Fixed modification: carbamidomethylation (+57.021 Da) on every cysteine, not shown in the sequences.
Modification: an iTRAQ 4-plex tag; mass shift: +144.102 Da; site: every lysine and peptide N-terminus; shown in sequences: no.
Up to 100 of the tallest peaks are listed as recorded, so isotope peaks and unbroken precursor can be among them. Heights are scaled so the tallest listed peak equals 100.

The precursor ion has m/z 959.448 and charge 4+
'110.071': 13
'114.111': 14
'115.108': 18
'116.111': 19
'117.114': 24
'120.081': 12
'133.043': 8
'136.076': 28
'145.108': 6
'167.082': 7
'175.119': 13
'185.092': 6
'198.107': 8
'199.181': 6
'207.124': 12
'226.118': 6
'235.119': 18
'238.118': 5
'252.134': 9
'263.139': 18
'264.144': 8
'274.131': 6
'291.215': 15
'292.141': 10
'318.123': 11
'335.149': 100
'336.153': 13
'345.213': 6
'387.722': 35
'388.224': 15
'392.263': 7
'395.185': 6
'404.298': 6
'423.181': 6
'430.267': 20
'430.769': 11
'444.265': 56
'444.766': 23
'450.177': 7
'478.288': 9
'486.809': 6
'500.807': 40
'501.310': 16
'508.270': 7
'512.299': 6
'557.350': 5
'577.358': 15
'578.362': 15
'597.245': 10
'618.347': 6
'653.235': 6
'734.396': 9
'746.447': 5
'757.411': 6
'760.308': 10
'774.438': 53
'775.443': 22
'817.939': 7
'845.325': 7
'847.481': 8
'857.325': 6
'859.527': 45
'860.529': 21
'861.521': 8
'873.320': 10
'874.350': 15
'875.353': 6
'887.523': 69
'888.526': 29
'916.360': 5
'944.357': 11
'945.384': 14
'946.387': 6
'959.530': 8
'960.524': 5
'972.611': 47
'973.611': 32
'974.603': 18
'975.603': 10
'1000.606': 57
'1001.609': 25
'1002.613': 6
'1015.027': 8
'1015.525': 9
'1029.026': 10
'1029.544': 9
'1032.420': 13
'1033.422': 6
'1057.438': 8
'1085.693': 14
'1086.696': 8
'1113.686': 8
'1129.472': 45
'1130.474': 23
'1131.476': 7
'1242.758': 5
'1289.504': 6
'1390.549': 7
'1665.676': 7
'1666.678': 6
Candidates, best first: {"RPYGVGLLIAGYDDMGPHIFQTCPSANYFDCR": 0.99}
Mods: only the fixed ones | Formula: C168[13C]3H252N45[15N]O49S3 | Theoretical neutral mass: 3833.7874 Da | Matched intensity: 78% | Bond coverage: 19 of 31 | From protein: Proteasome subunit alpha type-1 (Psma1, Q9R1P4) | Position in protein: 126-157 | Organism: Mus musculus | Order not fixed by the main ion series: R1-G4, V5-G6, A10-D14, M15-H18, F20-Q21
Annotation: imm. H 110.071; reporter ion 114.111; reporter ion 115.108; reporter ion 116.111; reporter ion 117.114; imm. F 120.081; imm. C(cam) 133.043; imm. Y 136.076; tag ion 145.108; int PS-H2O 167.082; y1 175.119; int PS 185.092; int PH-CO 207.124; int PH 235.119; int GPH 292.141; y2-NH3 318.123; y2 335.149; y2 isotope 336.153; b6 2+ 387.722; b6 2+ isotope 388.224; int MGPH 423.181; b7 2+ 444.265; b7 2+ isotope 444.766; y3 450.177; b8 2+ 500.807; b8 2+ isotope 501.310; b9 2+ 557.350; y4 597.245; b4 618.347; a6 746.447; b6-NH3 757.411; y5 760.308; b6 774.438; b6 isotope 775.443; b14 2+ 817.939; y6-NH3 857.325; a7 859.527; a7 isotope 860.529; y6 874.350; y6 isotope 875.353; b7 887.523; b7 isotope 888.526; y7 945.384; y7 isotope 946.387; a8 972.611; a8 isotope 973.611; b8 1000.606; b8 isotope 1001.609; b8 2nd isotope 1002.613; b18 2+ 1029.026; y8 1032.420; y8 isotope 1033.422; a9 1085.693; a9 isotope 1086.696; b9 1113.686; y9 1129.472; y9 isotope 1130.474; y9 2nd isotope 1131.476; y10 1289.504; y11 1390.549; y13 1665.676; y13 isotope 1666.678

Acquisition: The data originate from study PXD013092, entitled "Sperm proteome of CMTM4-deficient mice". Biological source: Mus musculus. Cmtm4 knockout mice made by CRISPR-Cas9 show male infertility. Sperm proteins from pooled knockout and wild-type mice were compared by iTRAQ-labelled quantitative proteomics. Sample conditions: material: sperm; itraq mix: Cmtm4 knockout and wild type. Proteins were subjected to digestion with trypsin. Which instrument? Q Exactive.